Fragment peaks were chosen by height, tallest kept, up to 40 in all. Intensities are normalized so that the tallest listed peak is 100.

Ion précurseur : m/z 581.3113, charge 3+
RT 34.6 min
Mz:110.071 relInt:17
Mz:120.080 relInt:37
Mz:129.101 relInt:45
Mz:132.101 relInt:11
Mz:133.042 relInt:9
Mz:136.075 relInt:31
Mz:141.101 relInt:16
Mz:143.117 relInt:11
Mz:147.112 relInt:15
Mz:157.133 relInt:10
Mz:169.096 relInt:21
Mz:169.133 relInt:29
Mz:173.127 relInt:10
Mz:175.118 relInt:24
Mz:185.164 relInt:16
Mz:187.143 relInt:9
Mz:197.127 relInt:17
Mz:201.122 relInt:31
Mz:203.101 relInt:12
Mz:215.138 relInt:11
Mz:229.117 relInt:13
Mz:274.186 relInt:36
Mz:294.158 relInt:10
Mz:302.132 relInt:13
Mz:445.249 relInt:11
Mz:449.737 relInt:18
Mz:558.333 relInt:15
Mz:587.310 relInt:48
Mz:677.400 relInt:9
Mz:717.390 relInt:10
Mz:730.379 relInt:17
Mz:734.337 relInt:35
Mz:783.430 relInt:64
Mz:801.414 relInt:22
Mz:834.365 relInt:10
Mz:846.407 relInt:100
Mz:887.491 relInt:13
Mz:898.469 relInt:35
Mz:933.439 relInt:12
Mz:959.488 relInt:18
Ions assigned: 175.118 is y1, 274.186 is y2, 587.310 is y5, 294.158 is y5²⁺, 783.430 is y7, 846.407 is b7, 959.488 is b8, 133.042 is imm. C(cam)
Putative peptide: RLLSTC[Carbamidomethyl]DIPVPTDVR, fairly confident
Elemental formula: C74H128N22O24S
Explained intensity: 35%
Bonds covered: 5 of 14
Precursor neutral mass: 1740.912 Da

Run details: Sample details: organism: human gut metagenome; material: feces (ex vivo cultured gut microbiota). Peptides were produced with trypsin as the protease. The mass spectrometer used was Orbitrap Exploris 480, with HCD as the fragmentation method.